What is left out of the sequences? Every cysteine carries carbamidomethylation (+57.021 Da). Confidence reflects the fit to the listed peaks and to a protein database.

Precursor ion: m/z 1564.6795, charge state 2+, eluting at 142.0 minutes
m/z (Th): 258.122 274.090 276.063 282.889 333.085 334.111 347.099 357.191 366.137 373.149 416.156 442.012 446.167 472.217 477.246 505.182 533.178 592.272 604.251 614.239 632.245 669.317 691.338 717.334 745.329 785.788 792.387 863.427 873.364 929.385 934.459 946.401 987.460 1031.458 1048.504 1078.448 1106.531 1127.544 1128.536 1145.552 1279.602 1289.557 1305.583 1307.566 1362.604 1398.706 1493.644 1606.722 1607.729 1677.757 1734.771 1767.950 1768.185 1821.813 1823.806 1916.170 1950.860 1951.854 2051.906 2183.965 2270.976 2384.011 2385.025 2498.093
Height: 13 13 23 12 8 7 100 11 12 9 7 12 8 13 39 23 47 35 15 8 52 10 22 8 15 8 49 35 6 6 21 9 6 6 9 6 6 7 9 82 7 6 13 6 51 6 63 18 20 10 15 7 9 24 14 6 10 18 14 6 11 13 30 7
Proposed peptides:
#1 CDAWVINSMTESGAIMGCPNAATVDGCLK | 99%
Modifications: only the fixed ones
Explained intensity: 83%
Precursor neutral mass: 3127.344 Da
Peaks accounted for: 258.12 (int. AW), 276.06 (b2), 333.09 (int. DGC), 347.10 (b3), 357.19 (int. AWV), 373.15 (int. DAW), 446.17 (int. DGCL), 472.22 (int. DAWV), 477.25 (y4), 505.18 (a4), 533.18 (b4), 592.27 (y5), 604.25 (a5), 614.24 (b5-H2O), 632.25 (b5), 691.34 (y6), 717.33 (a6), 745.33 (b6), 792.39 (y7), 863.43 (y8), 934.46 (y9), 946.40 (b8), 1048.50 (y10), 1127.54 (y11-H2O), 1128.54 (y11-NH3), 1145.55 (y11), 1305.58 (y12), 1362.60 (y13), 1493.64 (y14), 1606.72 (y15), 1607.73 (y15 M+1), 1677.76 (y16), 1734.77 (y17), 1821.81 (y18), 1950.86 (y19), 1951.85 (y19 M+1), 2051.91 (y20), 2384.01 (y23), 2385.03 (y23 M+1)

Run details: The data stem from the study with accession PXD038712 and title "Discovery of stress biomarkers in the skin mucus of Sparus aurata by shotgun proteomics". The material is from Sparus aurata. Conditions of this sample: material: skin mucus; treatment: hypoxia. The protease used was trypsin. Source instrument: Q Exactive.